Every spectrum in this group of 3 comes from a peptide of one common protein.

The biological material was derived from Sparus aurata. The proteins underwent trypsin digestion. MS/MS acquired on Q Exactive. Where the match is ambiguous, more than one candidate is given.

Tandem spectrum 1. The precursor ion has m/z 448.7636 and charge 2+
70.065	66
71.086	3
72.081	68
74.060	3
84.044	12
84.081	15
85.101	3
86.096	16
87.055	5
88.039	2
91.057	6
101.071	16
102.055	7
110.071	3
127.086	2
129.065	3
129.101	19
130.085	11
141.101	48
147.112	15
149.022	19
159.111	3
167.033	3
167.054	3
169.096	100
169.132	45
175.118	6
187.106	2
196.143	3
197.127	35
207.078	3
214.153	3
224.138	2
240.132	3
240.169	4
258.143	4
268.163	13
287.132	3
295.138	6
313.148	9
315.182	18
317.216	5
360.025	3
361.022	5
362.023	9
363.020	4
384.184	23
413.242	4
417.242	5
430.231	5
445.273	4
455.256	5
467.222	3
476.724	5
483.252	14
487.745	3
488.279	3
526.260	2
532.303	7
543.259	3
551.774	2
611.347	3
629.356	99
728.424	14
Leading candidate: APVPSQAVK (confident)
Ion assignments: 147.11 [y1], 317.22 [y3], 445.27 [y4], 532.30 [y5], 629.36 [y6], 315.18 [y6++], 728.42 [y7], 413.24 [y8++], 169.10 [b2], 268.16 [b3], 129.10 [y1-H2O], 130.09 [y1-NH3], 258.14 [y5-NH3++], 611.35 [y6-H2O], 141.10 [a2], 240.17 [a3], 169.13 [int PV-CO], 197.13 [int PV], 287.13 [int SQA], 295.14 [int PSQ-H2O], 313.15 [int PSQ], 384.18 [int PSQA], 483.25 [int PSQAV], 70.07 [immonium P], 72.08 [immonium V], 84.04 [immonium Q-NH3], 84.08 [immonium K-NH3], 101.07 [immonium Q]

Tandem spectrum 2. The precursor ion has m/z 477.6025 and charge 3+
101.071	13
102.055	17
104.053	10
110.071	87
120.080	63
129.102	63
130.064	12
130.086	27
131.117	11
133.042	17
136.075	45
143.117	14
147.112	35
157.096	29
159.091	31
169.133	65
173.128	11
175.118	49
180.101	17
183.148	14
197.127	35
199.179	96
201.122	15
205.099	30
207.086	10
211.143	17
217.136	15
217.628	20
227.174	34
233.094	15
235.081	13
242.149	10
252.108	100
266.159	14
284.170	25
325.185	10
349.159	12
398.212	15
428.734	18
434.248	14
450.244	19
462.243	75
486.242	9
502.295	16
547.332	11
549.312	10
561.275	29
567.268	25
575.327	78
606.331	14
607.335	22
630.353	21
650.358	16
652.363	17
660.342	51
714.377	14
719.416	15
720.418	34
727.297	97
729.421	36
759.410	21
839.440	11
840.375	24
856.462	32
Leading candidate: HNPLLPVVYNHK (confident)
Ion assignments: 147.11 [y1], 284.17 [y2], 398.21 [y3], 561.28 [y4], 660.34 [y5], 759.41 [y6], 856.46 [y7], 428.73 [y7++], 252.11 [b2], 349.16 [b3], 462.24 [b4], 575.33 [b5], 129.10 [y1-H2O], 130.09 [y1-NH3], 266.16 [y2-H2O], 839.44 [y7-NH3], 235.08 [b2-NH3], 434.25 [a4], 547.33 [a5], 325.19 [int NPL], 110.07 [immonium H], 136.08 [immonium Y]

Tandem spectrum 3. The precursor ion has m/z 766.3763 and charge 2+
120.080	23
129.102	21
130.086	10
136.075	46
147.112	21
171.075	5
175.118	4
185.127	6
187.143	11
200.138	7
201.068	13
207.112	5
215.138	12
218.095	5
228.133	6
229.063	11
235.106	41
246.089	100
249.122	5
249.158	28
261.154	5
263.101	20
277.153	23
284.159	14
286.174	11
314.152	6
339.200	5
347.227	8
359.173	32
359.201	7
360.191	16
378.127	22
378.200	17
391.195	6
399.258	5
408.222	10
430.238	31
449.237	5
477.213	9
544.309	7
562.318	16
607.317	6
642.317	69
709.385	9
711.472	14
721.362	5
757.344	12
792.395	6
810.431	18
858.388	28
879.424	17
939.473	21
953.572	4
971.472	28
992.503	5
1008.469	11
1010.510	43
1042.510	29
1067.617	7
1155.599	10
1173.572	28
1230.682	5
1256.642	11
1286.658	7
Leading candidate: MNLYAETFSQTVK (confident)
Ion assignments: 147.11 [y1], 347.23 [y3], 562.32 [y5], 709.39 [y6], 810.43 [y7], 939.47 [y8], 1010.51 [y9], 1173.57 [y10], 1286.66 [y11], 246.09 [b2], 359.17 [b3], 129.10 [y1-H2O], 130.09 [y1-NH3], 544.31 [y5-H2O], 992.50 [y9-H2O], 229.06 [b2-NH3], 218.10 [a2], 391.20 [int NLY], 120.08 [immonium F], 136.08 [immonium Y]
Probable second peptide in the scan: LYTLALTDPDAPSR/2 at m/z 766.90, with 175.12 [y1], 277.15 [b2], 359.20 [y3], 378.20 [b3], 430.24 [y4], 642.32 [y6], 757.34 [y7], 858.39 [y8], 971.47 [y9], 1042.51 [y10], 1155.60 [y11], 1256.64 [y12]

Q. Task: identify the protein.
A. Si:ch211-210b2.2 (LOC115569421, A0A671TIB5).

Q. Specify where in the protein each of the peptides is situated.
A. APVPSQAVK (409-417), HNPLLPVVYNHK (525-536), MNLYAETFSQTVK (869-881).

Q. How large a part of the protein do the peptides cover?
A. Residues covered: 34; residues in the protein: 918; coverage: 4%.